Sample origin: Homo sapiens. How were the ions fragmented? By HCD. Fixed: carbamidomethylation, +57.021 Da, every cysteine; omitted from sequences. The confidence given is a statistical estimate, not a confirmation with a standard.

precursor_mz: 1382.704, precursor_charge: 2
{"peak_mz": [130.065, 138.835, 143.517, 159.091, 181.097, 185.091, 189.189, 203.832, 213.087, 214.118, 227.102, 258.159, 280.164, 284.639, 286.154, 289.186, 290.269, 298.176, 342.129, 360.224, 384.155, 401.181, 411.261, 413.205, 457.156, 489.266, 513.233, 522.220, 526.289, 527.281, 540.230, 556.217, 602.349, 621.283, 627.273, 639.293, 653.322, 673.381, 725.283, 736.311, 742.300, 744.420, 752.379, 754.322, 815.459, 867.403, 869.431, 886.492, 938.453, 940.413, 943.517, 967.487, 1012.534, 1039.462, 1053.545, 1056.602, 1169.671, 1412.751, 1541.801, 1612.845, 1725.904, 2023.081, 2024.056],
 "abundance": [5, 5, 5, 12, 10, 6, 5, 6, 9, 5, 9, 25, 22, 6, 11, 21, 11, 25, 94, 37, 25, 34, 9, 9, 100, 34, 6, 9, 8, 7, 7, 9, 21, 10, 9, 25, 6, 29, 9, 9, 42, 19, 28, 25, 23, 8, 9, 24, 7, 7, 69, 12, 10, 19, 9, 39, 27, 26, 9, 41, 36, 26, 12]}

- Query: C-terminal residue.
  Lysine (K).

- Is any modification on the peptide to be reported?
  Modifications to report: none.

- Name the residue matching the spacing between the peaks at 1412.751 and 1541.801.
  Between the peaks lies a gap of 129.050, matching glutamate (E), for which the residue mass is 129.043.

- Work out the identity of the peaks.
  289.19,y3
360.22,y4
489.27,y5
602.35,y6
673.38,y7
744.42,y8
815.46,y9
886.49,y10
943.52,y11
1056.60,y12
1169.67,y13
1412.75,y15
1541.80,y16
1612.85,y17
1725.90,y18
2023.08,y21
286.15,b2
401.18,b3
627.27,b5
742.30,b6
940.41,b8
1039.46,b9
258.16,a2
185.09,int DP-CO
213.09,int DP
214.12,int AAA
227.10,int PE
280.16,int PTV-H2O
298.18,int PTV
342.13,int DPE
411.26,int PTVI
457.16,int DPED
540.23,int PEDPT
639.29,int PEDPTV
159.09,immonium W

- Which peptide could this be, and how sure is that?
  WVDPEDPTVIAENELLGAAAAIEAAAK
Confidence: 99%